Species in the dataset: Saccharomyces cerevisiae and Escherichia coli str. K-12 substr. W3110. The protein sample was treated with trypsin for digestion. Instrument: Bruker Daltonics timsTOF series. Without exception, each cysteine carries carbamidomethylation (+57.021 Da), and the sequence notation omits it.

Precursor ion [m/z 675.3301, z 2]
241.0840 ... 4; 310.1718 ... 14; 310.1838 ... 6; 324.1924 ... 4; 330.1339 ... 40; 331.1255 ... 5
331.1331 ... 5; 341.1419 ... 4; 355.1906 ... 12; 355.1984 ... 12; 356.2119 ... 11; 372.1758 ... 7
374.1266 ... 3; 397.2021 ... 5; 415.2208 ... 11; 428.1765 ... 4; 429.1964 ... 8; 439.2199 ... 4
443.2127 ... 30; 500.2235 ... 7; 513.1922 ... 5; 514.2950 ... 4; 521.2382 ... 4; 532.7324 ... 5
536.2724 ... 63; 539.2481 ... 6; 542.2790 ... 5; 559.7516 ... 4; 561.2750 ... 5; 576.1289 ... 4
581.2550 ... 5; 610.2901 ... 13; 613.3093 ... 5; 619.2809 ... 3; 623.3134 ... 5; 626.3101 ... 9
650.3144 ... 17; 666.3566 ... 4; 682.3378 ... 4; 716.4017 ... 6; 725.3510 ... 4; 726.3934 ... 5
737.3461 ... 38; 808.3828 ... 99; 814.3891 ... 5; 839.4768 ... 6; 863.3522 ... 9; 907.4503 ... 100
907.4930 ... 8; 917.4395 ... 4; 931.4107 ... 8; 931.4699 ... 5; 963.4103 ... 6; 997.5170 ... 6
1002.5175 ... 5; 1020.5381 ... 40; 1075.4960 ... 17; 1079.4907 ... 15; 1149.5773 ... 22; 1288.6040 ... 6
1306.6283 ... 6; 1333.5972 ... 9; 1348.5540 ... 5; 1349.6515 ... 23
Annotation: y8 (907.4503), y7 (808.3828), y4 (536.2724), y9 (1020.5381), b3 (330.1339), y6 (737.3461), b4 (443.2127), precursor (1349.6515), y10 (1149.5773), y5 (650.3144), y2 (310.1718), PEK internal (355.1984), a4 (415.2208), EEI internal (372.1758), y9-H2O (1002.5175), b5 (542.2790), b8 (814.3891), b6 (613.3093), SNPE internal (428.1765), b7-H2O (682.3378), y3 (439.2199)
Likeliest peptide: AEEIVASNPEKY (0.99)
Molecular formula: C59H92N14O22; Error: -4.0 ppm; Termini: one end was not made by the enzyme; Order not shown by the fragments: A1-E2, K11-Y12